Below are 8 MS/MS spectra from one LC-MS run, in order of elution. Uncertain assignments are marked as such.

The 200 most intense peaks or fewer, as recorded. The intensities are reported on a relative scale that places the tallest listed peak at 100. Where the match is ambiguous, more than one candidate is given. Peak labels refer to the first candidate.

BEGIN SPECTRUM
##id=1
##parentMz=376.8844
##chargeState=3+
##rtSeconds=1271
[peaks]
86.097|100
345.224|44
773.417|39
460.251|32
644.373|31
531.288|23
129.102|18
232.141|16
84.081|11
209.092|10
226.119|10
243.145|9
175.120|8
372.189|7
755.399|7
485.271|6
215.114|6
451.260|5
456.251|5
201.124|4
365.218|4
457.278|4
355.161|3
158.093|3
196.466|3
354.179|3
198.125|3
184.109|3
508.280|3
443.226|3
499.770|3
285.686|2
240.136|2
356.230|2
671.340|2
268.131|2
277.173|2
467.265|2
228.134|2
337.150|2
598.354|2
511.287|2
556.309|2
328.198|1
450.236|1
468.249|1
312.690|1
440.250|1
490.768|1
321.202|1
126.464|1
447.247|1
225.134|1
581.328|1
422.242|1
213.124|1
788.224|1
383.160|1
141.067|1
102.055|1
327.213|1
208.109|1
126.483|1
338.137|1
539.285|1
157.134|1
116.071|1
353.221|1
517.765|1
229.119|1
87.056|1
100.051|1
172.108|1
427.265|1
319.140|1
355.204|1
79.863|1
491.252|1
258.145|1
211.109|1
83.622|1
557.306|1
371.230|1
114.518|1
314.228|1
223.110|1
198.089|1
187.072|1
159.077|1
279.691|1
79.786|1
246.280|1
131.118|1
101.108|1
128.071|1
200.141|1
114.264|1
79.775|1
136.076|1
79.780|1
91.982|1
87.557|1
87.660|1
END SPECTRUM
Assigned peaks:
- 175.120: y1+ +R
- 232.141: y2+ +G
- 345.224: y3+ +L
- 460.251: y4+ +D
- 531.288: y5+ +A
- 644.373: y6+ +L
- 773.417: y7+ +E
- 451.260: y8++ +K
- 508.280: y9++ +N
- 228.134: b2+ +IN
- 356.230: b3+ +K
- 485.271: b4+ +E
- 598.354: b5+ +L
- 158.093: y1-NH3+
- 215.114: y2-NH3+
- 327.213: y3-H2O+
- 328.198: y3-NH3+
- 443.226: y4-NH3+
- 755.399: y7-H2O+
- 499.770: y9-NH3++
- 211.109: b2-NH3+
- 467.265: b4-H2O+
- 468.249: b4-NH3+
- 581.328: b5-NH3+
- 440.250: b8-H2O++
- 200.141: a2+
- 457.278: a4+
- 159.077: int(AD-CO)
- 187.072: int(AD)
- 201.124: int(DL-CO)
- 229.119: int(DL)
- 240.136: int(KE-H2O)
- 243.145: int(NK)
- 258.145: int(KE)
- 353.221: int(KEL-H2O)
- 354.179: int(NKE-H2O)
- 371.230: int(KEL)
- 372.189: int(NKE)
- 84.081: K-NH3 immonium
- 86.097: L/I immonium
- 87.056: N immonium
- 101.108: K immonium
- 102.055: E immonium
Interpretation: INKELADLGR - high, 99%
Formula: C48H85N15O16
Calculated mass: 1127.6299 Da
Explained intensity: 79%
From protein: Ubiquitin-conjugating enzyme E2-16 kDa (SMACR_08740, A0A8S8ZYI9)
Taxon: Sordaria macrospora
Order not fixed by the main ion series: none

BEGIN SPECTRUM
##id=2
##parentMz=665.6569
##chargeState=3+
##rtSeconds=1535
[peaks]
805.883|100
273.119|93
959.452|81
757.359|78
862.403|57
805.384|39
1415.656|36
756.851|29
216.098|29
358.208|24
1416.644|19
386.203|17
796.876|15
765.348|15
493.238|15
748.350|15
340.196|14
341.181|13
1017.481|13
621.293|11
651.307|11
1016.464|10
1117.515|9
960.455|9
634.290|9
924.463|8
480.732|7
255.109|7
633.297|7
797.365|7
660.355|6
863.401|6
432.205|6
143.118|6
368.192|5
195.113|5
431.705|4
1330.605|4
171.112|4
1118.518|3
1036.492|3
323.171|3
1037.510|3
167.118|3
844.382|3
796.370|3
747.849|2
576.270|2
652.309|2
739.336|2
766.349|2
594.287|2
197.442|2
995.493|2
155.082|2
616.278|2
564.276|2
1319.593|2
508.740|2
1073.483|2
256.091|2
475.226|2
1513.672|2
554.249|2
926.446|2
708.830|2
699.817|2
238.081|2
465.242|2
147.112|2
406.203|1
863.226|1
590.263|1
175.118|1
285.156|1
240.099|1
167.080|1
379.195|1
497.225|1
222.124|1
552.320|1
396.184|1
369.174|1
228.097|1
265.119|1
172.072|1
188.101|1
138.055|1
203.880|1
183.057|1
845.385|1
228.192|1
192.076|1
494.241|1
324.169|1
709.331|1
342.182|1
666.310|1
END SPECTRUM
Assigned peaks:
- 175.118: y1+ +R
- 406.203: y4+ +GSS
- 493.238: y5+ +S
- 564.276: y6+ +A
- 621.293: y7+ +G
- 765.348: y9+ +GS
- 862.403: y10+ +P
- 431.705: y10++
- 959.452: y11+ +P
- 1016.464: y12+ +G
- 508.740: y12++
- 1117.515: y13+ +T
- 616.278: y14++ +N
- 1415.656: y16+ +PS
- 756.851: y17++ +P
- 805.384: y18++ +P
- 216.098: b2+ +TN
- 273.119: b3+ +G
- 386.203: b4+ +I
- 1036.492: b11+
- 475.226: y5-H2O+
- 844.382: y10-H2O+
- 699.817: y16-NH3++
- 747.849: y17-H2O++
- 748.350: y17-NH3++
- 796.370: y18-H2O++
- 796.876: y18-NH3++
- 255.109: b3-H2O+
- 256.091: b3-NH3+
- 368.192: b4-H2O+
- 369.174: b4-NH3+
- 465.242: b5-H2O+
- 188.101: a2+
- 358.208: a4+
- 143.118: int(GI-CO)
- 155.082: int(GP)
- 167.118: int(PP-CO)
- 171.112: int(GI)
- 172.072: int(NG)
- 195.113: int(PP)
- 285.156: int(NGI)
- 379.195: int(PPPS)
- 396.184: int(PPSN)
- 594.287: int(PPPSNT)
- 494.241: y5+ isotope
- 766.349: y9+ isotope
- 845.385: y10-H2O+ isotope
- 863.401: y10+ isotope
- 960.455: y11+ isotope
- 1118.518: y13+ isotope
Interpretation: TNGIPPPSNTGPPGSGASGSSR - high, 99%
Formula: C81H131N27O32
Calculated mass: 1993.9453 Da
Explained intensity: 63%
From protein: Serine/threonine-protein phosphatase (SMACR_00915, A0A8S8ZPH6)
Taxon: Sordaria macrospora
Order not fixed by the main ion series: T1-N2, P7-S8, G14-S15, G19-S21

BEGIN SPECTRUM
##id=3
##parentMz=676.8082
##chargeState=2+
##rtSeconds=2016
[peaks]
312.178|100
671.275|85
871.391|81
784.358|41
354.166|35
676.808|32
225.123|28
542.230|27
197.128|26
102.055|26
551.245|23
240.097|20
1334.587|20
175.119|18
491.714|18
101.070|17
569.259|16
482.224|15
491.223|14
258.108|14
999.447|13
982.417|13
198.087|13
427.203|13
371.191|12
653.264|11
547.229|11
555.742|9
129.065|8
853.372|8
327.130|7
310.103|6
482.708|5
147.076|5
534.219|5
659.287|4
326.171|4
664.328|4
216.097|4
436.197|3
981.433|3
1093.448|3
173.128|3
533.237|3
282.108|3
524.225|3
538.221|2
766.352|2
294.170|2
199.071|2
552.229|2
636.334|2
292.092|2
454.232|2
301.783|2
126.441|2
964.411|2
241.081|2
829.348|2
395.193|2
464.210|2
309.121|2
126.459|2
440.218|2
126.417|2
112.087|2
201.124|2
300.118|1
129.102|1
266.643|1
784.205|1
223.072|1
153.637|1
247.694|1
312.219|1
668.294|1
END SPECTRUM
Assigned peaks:
- 175.119: y1+ +R
- 312.178: y2+ +H
- 427.203: y3+ +D
- 542.230: y4+ +D
- 671.275: y5+ +E
- 784.358: y6+ +I
- 871.391: y7+ +S
- 436.197: y7++
- 999.447: y8+ +Q
- 225.123: b2+ +[-17.0265]-QL
- 354.166: b3+ +E
- 482.224: b4+ +Q
- 569.259: b5+ +S
- 524.225: y4-H2O+
- 653.264: y5-H2O+
- 766.352: y6-H2O+
- 853.372: y7-H2O+
- 981.433: y8-H2O+
- 982.417: y8-NH3+
- 491.223: y8-H2O++
- 491.714: y8-NH3++
- 555.742: y9-H2O++
- 464.210: b4-H2O+
- 551.245: b5-H2O+
- 552.229: b5-NH3+
- 664.328: b6-H2O+
- 197.128: a2+
- 326.171: a3+
- 454.232: a4+
- 668.294: precursor-NH3++
- 676.808: precursor++
- 173.128: int(SI-CO)
- 198.087: int(QS-H2O)
- 201.124: int(SI)
- 216.097: int(QS)
- 240.097: int(EQ-H2O)
- 258.108: int(EQ)
- 371.191: int(LEQ)
- 101.070: Q immonium
- 102.055: E immonium
- 112.087: R-NH3 immonium
Interpretation: [-17.0265]-QLEQSIEDDHR - high, 99%
Formula: C55H85N17O23
Calculated mass: 1351.6004 Da
Explained intensity: 86%
From protein: Suppressor of anucleate metulae protein B (SMACR_06115, A0A8S9A2U7)
Taxon: Sordaria macrospora
Order not fixed by the main ion series: Q1-L2

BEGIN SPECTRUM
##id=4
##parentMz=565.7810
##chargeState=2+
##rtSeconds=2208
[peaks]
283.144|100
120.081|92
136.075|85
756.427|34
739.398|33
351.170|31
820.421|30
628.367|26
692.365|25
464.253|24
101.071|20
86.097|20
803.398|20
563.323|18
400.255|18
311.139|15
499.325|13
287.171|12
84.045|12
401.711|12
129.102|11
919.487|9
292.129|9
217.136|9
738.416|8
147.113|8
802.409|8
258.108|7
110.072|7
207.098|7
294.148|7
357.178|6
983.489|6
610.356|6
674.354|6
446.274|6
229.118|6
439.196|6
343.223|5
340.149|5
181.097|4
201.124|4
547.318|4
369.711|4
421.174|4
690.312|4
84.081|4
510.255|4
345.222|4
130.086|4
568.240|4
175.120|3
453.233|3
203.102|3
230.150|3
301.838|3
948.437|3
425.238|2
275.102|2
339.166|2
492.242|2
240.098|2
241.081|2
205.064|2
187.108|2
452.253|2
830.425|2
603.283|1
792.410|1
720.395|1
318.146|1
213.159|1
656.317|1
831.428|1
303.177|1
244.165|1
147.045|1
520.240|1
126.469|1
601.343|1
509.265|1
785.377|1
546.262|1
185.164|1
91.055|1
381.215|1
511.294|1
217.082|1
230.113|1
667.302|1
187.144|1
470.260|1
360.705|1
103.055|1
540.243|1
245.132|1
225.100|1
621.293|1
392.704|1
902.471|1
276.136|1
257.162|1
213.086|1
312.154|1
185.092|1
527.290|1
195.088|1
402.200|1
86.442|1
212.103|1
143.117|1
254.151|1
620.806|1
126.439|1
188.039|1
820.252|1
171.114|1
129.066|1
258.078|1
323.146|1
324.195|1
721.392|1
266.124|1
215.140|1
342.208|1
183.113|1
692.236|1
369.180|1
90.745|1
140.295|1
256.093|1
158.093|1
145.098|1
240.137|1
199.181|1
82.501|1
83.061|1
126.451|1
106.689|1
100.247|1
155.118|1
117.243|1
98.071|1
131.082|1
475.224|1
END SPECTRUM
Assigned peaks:
- 147.113: y1+ +K
- 294.148: y2+ +M[+15.9949]
- 351.170: y3+ +G
- 464.253: y4+ +L
- 563.323: y5+ +V
- 692.365: y6+ +E
- 820.421: y7+ +Q
- 983.489: y8+ +Y
- 492.242: y8++
- 311.139: b2+ +FY
- 439.196: b3+ +Q
- 568.240: b4+ +E
- 667.302: b5+ +V
- 129.102: y1-H2O+
- 130.086: y1-NH3+
- 230.150: y2-CH4SO+
- 276.136: y2-H2O+
- 287.171: y3-CH4SO+
- 400.255: y4-CH4SO+
- 499.325: y5-CH4SO+
- 628.367: y6-CH4SO+
- 674.354: y6-H2O+
- 756.427: y7-CH4SO+
- 802.409: y7-H2O+
- 803.398: y7-NH3+
- 401.711: y7-H2O++
- 402.200: y7-NH3++
- 919.487: y8-CH4SO+
- 283.144: a2+
- 540.243: a4+
- 143.117: int(LG-CO)
- 171.114: int(LG)
- 185.164: int(VL-CO)
- 201.124: int(EV-CO)
- 205.064: int(GM[+15.9949])
- 213.159: int(VL)
- 229.118: int(EV)
- 230.113: int(QE-CO)
- 240.098: int(QE-H2O)
- 258.108: int(QE)
- 292.129: int(YQ)
- 318.146: int(LGM[+15.9949])
- 339.166: int(QEV-H2O)
- 357.178: int(QEV)
- 421.174: int(YQE)
- 470.260: int(QEVL)
- 520.240: int(YQEV)
- 84.045: E-H2O immonium
- 84.081: K-NH3 immonium
- 86.097: L/I immonium
- 101.071: Q immonium
- 120.081: F immonium
- 136.075: Y immonium
Interpretation: FYQEVLGM[+15.9949]K - high, 99%
Formula: C52H79N11O15S
Calculated mass: 1129.5478 Da
Explained intensity: 80%
From protein: Lactoylglutathione lyase (SMACR_03451, A0A8S8ZWS3)
Taxon: Sordaria macrospora
Order not fixed by the main ion series: none

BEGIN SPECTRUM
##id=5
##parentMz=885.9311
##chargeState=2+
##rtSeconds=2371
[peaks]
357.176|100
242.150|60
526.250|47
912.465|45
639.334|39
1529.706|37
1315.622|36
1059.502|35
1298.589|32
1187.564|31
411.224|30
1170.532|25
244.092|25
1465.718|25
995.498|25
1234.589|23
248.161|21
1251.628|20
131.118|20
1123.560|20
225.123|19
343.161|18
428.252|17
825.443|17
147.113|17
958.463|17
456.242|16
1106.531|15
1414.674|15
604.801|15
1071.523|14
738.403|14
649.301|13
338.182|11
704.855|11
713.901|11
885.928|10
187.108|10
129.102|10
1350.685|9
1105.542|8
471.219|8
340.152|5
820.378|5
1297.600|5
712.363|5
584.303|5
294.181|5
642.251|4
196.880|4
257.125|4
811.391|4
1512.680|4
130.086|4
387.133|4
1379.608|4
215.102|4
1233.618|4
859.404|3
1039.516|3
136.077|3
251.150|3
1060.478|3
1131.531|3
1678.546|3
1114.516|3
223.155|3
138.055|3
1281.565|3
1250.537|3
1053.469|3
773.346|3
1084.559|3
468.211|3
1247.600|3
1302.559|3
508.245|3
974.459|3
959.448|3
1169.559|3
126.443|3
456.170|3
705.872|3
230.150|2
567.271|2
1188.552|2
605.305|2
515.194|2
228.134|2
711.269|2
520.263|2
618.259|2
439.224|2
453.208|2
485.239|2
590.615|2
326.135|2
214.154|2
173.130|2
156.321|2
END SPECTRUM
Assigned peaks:
- 147.113: y1+ +K
- 248.161: y2+ +T
- 411.224: y3+ +Y
- 526.250: y4+ +D
- 639.334: y5+ +I
- 738.403: y6+ +V
- 912.465: y8+ +SS
- 1059.502: y9+ +M[+15.9949]
- 1187.564: y10+ +Q
- 1315.622: y11+ +Q
- 1529.706: y13+ +DV
- 242.150: b2+ +IQ
- 357.176: b3+ +D
- 456.242: b4+ +V
- 584.303: b5+ +Q
- 712.363: b6+ +Q
- 859.404: b7+ +M[+15.9949]
- 129.102: y1-H2O+
- 130.086: y1-NH3+
- 230.150: y2-H2O+
- 508.245: y4-H2O+
- 995.498: y9-CH4SO+
- 1123.560: y10-CH4SO+
- 1169.559: y10-H2O+
- 1170.532: y10-NH3+
- 1251.628: y11-CH4SO+
- 1297.600: y11-H2O+
- 1298.589: y11-NH3+
- 1350.685: y12-CH4SO+
- 1465.718: y13-CH4SO+
- 1512.680: y13-NH3+
- 820.378: y14-H2O++
- 225.123: b2-NH3+
- 340.152: b3-NH3+
- 567.271: b5-NH3+
- 1114.516: b10-H2O+
- 214.154: a2+
- 428.252: a4+
- 885.928: precursor++
- 187.108: int(SV)
- 215.102: int(DV)
- 228.134: int(VQ)
- 244.092: int(QD)
- 257.125: int(QQ)
- 343.161: int(QDV)
- 471.219: int(QDVQ)
- 136.077: Y immonium
Interpretation: IQDVQQM[+15.9949]SSVIDYTK - high, 99%
Formula: C75H123N19O28S
Calculated mass: 1769.8506 Da
Explained intensity: 74%
From protein: ATP synthase subunit 4 (SMACR_00437, A0A8S8ZMA4)
Taxon: Sordaria macrospora
Order not fixed by the main ion series: I1-Q2

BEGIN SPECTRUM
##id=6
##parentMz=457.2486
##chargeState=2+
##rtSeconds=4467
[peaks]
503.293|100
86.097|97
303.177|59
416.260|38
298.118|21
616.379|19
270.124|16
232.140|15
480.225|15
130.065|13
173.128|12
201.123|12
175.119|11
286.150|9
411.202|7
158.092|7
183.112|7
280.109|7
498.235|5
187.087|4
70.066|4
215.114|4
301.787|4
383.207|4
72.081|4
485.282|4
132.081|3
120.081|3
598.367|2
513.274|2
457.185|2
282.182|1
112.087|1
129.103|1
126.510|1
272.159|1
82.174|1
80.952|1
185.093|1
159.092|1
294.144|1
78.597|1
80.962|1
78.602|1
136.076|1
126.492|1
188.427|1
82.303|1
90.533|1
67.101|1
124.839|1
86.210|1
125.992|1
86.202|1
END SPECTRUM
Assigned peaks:
- 175.119: y1+ +R
- 232.140: y2+ +G
- 303.177: y3+ +A
- 416.260: y4+ +I
- 503.293: y5+ +S
- 616.379: y6+ +L
- 298.118: b2+ +[-17.0265]-QW
- 411.202: b3+ +L
- 498.235: b4+ +S
- 158.092: y1-NH3+
- 215.114: y2-NH3+
- 286.150: y3-NH3+
- 485.282: y5-H2O+
- 598.367: y6-H2O+
- 280.109: b2-H2O+
- 480.225: b4-H2O+
- 270.124: a2+
- 383.207: a3+
- 173.128: int(LS-CO)
- 183.112: int(LS-H2O)
- 201.123: int(LS)
- 272.159: int(SIA)
- 86.097: L/I immonium
- 112.087: R-NH3 immonium
- 159.092: W immonium
Interpretation: [-17.0265]-QWLSIAGR - high, 99%
Formula: C42H64N12O11
Calculated mass: 912.4818 Da
Explained intensity: 89%
From protein: Putative signalling cascade component (pro40, Q6KCN9)
Taxon: Sordaria macrospora
Order not fixed by the main ion series: Q1-W2

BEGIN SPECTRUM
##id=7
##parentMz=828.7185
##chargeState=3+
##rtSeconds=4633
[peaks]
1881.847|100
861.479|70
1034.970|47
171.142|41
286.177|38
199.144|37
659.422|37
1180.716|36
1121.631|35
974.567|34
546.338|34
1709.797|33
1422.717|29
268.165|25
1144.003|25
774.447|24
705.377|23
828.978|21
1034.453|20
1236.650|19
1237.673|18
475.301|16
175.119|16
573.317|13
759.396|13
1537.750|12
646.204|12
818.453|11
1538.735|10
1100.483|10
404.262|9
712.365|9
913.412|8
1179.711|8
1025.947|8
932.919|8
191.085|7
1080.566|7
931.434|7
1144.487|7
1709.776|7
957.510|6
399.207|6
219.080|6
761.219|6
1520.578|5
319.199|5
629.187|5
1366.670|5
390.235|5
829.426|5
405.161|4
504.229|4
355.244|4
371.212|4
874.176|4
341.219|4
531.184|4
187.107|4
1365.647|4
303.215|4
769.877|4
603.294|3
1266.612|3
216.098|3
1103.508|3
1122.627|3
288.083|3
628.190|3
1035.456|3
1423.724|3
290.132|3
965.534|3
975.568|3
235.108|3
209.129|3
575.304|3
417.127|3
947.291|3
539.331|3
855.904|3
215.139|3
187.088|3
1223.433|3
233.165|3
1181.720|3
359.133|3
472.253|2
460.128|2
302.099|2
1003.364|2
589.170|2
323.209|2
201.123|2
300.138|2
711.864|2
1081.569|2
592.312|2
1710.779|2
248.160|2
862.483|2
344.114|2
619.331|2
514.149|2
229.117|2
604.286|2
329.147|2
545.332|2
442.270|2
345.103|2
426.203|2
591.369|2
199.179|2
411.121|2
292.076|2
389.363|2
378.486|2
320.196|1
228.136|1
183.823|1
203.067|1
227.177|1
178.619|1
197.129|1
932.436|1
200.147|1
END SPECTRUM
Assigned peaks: -
Interpretation: no peptide assigned

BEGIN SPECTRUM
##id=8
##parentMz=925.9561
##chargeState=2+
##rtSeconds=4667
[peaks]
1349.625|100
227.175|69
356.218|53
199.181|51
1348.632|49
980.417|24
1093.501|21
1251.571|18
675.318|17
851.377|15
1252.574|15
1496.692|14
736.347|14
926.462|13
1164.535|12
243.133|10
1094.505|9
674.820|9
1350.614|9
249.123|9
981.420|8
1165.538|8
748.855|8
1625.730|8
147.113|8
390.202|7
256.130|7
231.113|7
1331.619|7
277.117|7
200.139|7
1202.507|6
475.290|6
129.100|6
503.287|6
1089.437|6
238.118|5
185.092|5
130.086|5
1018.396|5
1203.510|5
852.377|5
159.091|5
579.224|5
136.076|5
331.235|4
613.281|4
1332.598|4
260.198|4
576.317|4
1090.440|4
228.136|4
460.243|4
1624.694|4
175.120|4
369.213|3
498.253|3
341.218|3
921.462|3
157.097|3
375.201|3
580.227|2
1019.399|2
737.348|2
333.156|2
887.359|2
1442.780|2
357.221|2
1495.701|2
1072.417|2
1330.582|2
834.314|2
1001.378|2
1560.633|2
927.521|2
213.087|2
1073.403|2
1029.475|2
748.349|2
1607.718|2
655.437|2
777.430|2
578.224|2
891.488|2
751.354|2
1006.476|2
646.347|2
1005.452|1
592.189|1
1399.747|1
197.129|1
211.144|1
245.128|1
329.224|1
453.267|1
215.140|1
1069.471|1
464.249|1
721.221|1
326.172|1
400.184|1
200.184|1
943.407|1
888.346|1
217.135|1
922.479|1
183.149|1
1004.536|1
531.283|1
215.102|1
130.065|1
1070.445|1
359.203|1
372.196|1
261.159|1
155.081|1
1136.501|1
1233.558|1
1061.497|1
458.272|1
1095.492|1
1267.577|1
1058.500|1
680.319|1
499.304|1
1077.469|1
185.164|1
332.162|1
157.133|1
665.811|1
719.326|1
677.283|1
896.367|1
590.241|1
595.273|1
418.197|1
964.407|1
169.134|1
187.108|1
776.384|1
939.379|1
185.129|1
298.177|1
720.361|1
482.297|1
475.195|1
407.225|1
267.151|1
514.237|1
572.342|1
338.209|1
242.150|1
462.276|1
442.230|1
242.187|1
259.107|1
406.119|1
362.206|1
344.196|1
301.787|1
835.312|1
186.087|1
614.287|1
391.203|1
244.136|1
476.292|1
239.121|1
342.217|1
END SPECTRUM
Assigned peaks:
- 147.113: y1+ +K
- 260.198: y2+ +I
- 331.235: y3+ +A
- 462.276: y4+ +M
- 576.317: y5+ +N
- 736.347: y6+ +C[+57.0215]
- 851.377: y7+ +D
- 980.417: y8+ +E
- 1093.501: y9+ +L
- 1164.535: y10+ +A
- 1251.571: y11+ +S
- 1348.632: y12+ +P
- 674.820: y12++
- 1495.701: y13+ +F
- 748.349: y13++
- 227.175: b2+ +LL
- 356.218: b3+ +E
- 503.287: b4+ +F
- 130.086: y1-NH3+
- 242.187: y2-H2O+
- 719.326: y6-NH3+
- 1233.558: y11-H2O+
- 665.811: y12-H2O++
- 1607.718: y14-NH3+
- 338.209: b3-H2O+
- 199.181: a2+
- 475.290: a4+
- 157.097: int(PS-CO)
- 157.133: int(AL-CO)
- 185.092: int(PS)
- 185.129: int(AL)
- 215.140: int(LE-CO)
- 217.135: int(FP-CO)
- 238.118: int(PSA-H2O)
- 243.133: int(LE)
- 245.128: int(FP)
- 249.123: int(EF-CO)
- 256.130: int(PSA)
- 259.107: int(EF-H2O)
- 277.117: int(EF)
- 332.162: int(FPS)
- 369.213: int(PSAL)
- 390.202: int(LEF)
- 406.119: int(C[+57.0215]NM)
- 498.253: int(PSALE)
- 613.281: int(PSALED)
- 200.184: a2+ isotope
- 239.121: int(PSA-H2O) isotope
- 244.136: int(LE) isotope
- 357.221: b3+ isotope
- 391.203: int(LEF) isotope
- 476.292: a4+ isotope
- 614.287: int(PSALED) isotope
- 737.348: y6+ isotope
- 852.377: y7+ isotope
- 981.420: y8+ isotope
- 1094.505: y9+ isotope
- 1165.538: y10+ isotope
- 1252.574: y11+ isotope
Interpretation: LLEFPSALEDC[+57.0215]NMAIK - high, 99%
Formula: C81H131N19O26S2
Calculated mass: 1849.8954 Da
Explained intensity: 58%
From protein: STI1 domain-containing protein (SMACR_01394, A0A8S8ZUE7)
Taxon: Sordaria macrospora
Order not fixed by the main ion series: none

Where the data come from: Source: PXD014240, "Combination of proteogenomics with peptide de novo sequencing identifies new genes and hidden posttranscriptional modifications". Species sampled: Sordaria macrospora. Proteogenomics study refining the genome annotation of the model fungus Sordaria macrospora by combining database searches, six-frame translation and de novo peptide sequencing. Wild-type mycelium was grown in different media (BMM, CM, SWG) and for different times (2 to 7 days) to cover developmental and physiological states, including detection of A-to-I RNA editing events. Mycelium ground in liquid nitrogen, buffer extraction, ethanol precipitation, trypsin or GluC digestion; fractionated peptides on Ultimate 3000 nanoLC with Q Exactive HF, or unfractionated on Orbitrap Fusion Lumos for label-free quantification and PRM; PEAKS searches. Conditions of this sample: strain: R19027 (wild type); genotype: wild type; genome: PRJNA391581; material: mycelium; time: 7 days; medium: BMM liquid medium; method: trypsin digestion, pH 8. The digestion used trypsin.